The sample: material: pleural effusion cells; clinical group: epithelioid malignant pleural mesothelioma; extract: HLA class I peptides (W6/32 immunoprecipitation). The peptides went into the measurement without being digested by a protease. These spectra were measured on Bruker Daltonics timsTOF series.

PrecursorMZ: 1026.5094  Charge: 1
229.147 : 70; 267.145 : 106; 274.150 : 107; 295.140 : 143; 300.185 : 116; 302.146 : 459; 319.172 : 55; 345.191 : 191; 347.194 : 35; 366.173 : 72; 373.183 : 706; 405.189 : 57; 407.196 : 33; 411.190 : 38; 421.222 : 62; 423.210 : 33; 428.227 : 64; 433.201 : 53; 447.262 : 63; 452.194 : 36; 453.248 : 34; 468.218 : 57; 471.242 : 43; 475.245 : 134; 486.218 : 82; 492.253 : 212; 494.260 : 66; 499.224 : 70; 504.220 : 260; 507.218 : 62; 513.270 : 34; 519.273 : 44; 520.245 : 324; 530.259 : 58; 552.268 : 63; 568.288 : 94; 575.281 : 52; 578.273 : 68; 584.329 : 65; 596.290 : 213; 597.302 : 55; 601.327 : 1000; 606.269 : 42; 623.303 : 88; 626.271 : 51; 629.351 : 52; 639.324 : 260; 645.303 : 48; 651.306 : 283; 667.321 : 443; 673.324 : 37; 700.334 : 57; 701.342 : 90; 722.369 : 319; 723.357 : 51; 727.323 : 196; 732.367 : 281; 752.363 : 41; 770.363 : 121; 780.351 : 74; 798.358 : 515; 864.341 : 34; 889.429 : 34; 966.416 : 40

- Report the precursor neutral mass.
  By the relation M = (m/z − 1.00728) × 1, M is 1025.502 Da.

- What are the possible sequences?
    FFMPGFAPL: 99%

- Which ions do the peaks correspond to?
  y2 = 229.147 | a2 = 267.145 | b2 = 295.140 | y3 = 300.185 | int PGF = 302.146 | int PGFA = 373.183 | y4 = 447.262 | y6 = 601.327 | b6 = 727.323 | y7 = 732.367 | a7 = 770.363 | b7-H2O = 780.351 | b7 = 798.358